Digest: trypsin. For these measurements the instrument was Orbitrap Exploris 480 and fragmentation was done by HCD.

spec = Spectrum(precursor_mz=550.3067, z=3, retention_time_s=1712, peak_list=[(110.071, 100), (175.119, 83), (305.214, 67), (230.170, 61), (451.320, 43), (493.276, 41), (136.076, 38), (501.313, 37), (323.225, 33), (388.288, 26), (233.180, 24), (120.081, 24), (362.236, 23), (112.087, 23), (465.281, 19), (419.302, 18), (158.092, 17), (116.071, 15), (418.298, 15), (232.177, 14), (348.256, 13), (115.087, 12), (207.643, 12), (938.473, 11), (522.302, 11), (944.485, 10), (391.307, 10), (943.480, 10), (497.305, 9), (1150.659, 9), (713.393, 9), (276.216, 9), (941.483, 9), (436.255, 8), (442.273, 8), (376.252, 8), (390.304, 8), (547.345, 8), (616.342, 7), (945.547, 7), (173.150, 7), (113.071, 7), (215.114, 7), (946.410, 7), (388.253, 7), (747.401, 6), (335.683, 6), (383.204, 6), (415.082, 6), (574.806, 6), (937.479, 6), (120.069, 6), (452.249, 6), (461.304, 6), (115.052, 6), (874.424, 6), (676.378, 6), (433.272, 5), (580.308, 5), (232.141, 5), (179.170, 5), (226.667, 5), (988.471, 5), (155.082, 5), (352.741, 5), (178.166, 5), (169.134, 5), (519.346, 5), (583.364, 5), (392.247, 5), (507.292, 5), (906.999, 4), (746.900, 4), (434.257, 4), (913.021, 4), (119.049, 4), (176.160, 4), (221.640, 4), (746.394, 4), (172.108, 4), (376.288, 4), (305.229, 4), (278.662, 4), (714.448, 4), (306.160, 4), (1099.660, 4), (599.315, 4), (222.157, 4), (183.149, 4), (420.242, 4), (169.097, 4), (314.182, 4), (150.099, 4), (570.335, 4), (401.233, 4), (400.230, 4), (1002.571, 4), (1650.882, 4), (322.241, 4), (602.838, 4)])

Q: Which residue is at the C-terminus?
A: Arginine, symbol R.

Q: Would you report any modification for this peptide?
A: Yes, it is modified: a TMTpro tag on the N-terminus and deamidation on N8.

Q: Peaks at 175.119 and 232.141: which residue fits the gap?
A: The two peaks differ by 57.022; this matches glycine (G), residue mass 57.021.

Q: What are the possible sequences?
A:
1) (tmtpro)-GMSISRPN(deam)AVVGR	0.99

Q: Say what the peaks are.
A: immonium R-NH3 = 112.087 | y1-NH3+ = 158.092 | y1+ = 175.119 | y2-NH3+ = 215.114 | y2+ = 232.141 | intact tag = 305.214 | y3-NH3+ = 314.182 | b1+ = 362.236 | a2+ = 465.281 | b2+ = 493.276 | y5+ = 501.313 | b8++ = 574.806 | b3+ = 580.308 | y6-NH3+ = 599.315 | y6+ = 616.342 | y7+ = 713.393

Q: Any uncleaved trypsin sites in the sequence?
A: None present.

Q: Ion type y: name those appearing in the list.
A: y1, y2, y5, y6 and y7.

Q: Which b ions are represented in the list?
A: b1, b2, b3 and b8.